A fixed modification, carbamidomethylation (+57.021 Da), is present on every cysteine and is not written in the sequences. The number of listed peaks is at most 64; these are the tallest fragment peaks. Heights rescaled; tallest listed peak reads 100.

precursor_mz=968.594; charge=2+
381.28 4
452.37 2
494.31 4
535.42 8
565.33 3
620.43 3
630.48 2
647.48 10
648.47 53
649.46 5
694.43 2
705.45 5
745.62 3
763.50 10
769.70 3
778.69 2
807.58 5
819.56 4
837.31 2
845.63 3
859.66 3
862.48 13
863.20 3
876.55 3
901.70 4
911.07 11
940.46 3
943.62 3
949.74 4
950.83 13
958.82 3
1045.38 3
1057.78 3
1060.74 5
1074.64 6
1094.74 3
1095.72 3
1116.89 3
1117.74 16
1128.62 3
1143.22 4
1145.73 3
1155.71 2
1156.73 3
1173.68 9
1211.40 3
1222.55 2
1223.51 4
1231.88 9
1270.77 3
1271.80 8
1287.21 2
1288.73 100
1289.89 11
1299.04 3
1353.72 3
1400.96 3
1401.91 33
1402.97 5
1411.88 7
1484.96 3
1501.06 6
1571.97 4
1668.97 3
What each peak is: 381.28: y3, 452.37: y4, 535.42: b5, 620.43: a6, 648.47: y6 or b6, 705.45: b7, 763.50: y7, 819.56: b8, 845.63: y8-NH3, 862.48: y8, 876.55: b9, 911.07: y18^2, 943.62: y9-H2O, 1057.78: b11-NH3, 1060.74: y10, 1074.64: b11, 1117.74: y11, 1145.73: a12, 1155.71: b12-H2O, 1156.73: b12-NH3, 1173.68: b12, 1231.88: y12, 1271.80: y13-NH3 or b13-NH3, 1288.73: y13 or b13, 1401.91: y14, 1402.97: y14+i, 1484.96: b15, 1501.06: y15, 1571.97: y16, 1668.97: b17
Peptide: DK(+8)LAVIGNGVVVDPVALLK(+8), probability 99%
Mods: a heavy SILAC label on K2 and a heavy SILAC label on K19
Formula: C76[13C]12H154N18[15N]4O25
Calculated monoisotopic mass: 1935.1739 Da
Bond coverage: 12 of 18
Protein match: Adenylosuccinate synthetase (purA, P65884)
Residues: 63-81
Neutral mass: 1935.173 Da

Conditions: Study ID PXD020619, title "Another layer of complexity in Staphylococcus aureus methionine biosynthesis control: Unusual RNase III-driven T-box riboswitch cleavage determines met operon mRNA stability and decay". The biological source of the sample is Staphylococcus aureus subsp. aureus str. Newman. Proteins were proteolysed with trypsin. The fragment scans are low resolution (about ±0.5 m/z).